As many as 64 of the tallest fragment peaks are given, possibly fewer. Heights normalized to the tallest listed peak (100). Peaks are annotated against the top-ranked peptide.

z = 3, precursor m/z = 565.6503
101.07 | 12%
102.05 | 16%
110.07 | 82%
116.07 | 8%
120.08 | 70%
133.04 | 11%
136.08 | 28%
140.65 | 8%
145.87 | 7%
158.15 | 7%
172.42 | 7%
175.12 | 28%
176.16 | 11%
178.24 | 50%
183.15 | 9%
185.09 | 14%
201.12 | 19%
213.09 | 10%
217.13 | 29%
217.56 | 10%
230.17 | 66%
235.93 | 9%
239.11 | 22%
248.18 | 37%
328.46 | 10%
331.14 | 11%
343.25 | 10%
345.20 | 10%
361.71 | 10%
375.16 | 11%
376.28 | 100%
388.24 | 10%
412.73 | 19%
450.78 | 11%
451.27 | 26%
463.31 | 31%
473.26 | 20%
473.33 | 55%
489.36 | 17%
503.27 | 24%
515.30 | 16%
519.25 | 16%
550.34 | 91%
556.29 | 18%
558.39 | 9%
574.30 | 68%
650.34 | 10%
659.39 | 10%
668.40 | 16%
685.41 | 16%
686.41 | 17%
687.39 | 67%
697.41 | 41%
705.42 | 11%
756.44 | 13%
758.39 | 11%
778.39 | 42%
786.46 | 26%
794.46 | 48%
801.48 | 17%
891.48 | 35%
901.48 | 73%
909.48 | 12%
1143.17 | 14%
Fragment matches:
imm. Q 101.07
imm. F 120.08
int(DP-CO) 185.09
int(DP) 213.09
tag ion 230.17
b1 345.20
y1 376.28
y2 463.31
b2 473.26
y3 550.34
b3-H2O 556.29
b3 574.30
a4 659.39
b4 687.39
y4 697.41
b5 786.46
y5 794.46
y6-H2O 891.48
b6 901.48
y6 909.48
ID: (tmt)-DQTIVDPFSSK(tmt)
Confidence in the match: near certain
Molecular formula: C70[13C]8H125N15[15N]2O24
Monoisotopic mass: 1693.9292 Da
Error: -0.1 ppm
Explained intensity: 50%
Species: Felis catus
Neutral mass: 1693.929 Da

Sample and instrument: Derived from Felis catus. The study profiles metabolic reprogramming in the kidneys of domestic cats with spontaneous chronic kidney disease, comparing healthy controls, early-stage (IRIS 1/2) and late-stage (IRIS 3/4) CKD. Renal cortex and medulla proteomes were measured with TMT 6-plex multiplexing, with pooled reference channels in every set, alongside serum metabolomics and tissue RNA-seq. Recorded for this sample: material: kidney cortex. The digestion used trypsin. Instrument of acquisition: Orbitrap Fusion Lumos.